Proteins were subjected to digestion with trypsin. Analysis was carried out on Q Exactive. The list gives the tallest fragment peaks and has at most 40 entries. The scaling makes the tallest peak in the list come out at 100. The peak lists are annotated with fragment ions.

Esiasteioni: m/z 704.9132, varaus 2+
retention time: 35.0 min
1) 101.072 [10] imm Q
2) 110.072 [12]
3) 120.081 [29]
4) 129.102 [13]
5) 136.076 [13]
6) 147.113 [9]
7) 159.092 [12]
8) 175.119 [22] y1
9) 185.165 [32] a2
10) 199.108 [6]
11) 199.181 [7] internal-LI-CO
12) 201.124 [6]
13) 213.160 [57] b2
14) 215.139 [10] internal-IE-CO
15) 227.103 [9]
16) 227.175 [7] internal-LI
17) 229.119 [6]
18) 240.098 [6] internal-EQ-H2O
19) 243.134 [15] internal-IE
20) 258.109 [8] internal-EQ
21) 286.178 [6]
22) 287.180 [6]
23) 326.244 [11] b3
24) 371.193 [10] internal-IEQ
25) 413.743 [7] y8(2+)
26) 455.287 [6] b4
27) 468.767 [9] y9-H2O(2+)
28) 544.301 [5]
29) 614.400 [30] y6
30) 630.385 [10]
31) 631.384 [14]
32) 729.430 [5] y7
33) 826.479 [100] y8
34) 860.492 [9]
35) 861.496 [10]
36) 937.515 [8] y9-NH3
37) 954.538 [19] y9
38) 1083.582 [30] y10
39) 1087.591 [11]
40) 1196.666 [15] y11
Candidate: VLIEQPDGGVIIR - 0.50 / VLLEQPDGGVIIR - 0.50
The I/L forms fit the peaks equally well.
Observed mass: 1407.812 Da